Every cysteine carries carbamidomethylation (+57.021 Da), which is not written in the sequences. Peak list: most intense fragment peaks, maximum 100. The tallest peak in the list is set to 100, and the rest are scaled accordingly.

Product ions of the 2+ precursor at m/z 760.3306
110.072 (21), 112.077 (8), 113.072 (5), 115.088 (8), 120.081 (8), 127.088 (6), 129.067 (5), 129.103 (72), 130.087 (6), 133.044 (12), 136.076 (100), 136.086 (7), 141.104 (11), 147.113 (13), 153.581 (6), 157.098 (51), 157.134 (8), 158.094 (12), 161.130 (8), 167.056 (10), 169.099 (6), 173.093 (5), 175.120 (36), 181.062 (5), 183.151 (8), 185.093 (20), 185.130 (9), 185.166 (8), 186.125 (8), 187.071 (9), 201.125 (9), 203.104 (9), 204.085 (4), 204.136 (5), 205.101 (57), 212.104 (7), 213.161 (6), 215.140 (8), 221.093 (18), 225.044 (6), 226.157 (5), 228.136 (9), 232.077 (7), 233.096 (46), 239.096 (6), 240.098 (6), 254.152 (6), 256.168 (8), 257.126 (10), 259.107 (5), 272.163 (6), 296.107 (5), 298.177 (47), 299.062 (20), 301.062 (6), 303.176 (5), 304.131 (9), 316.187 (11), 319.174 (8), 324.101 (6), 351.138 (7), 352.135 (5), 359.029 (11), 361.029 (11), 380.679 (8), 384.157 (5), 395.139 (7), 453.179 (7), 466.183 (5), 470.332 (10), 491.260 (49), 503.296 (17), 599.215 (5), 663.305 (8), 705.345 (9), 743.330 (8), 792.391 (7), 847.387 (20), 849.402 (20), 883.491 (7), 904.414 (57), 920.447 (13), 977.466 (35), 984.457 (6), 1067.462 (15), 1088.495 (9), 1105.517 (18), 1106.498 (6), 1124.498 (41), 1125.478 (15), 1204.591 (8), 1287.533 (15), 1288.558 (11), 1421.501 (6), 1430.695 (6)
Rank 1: TMYGYGSPGDTSQR - 0.99
Mods: none; Calculated monoisotopic mass: 1518.6409 Da; Precursor error: +3.8 ppm; Matched intensity: 36%; Backbone bonds with an ion: 10 of 13
Ions assigned:
136.076 → immonium Y
904.414 → y9
205.101 → a2
491.260 → y4
233.096 → b2
1124.498 → y11
175.120 → y1
847.387 → y8
1067.462 → y10
158.094 → y1-NH3
380.679 → y7++
663.305 → y6
743.330 → y7-NH3
453.179 → b4
1106.498 → y11-H2O
352.135 → int. MYG
384.157 → int. YGY
303.176 → y2

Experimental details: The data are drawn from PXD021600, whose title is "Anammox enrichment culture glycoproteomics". Species in the dataset: Candidatus Kuenenia stuttgartensis and Candidatus Brocadia sapporoensis. Sample conditions: material: enrichment culture biomass. Digestion enzyme: trypsin. Fragmentation: HCD; instrument: Q Exactive.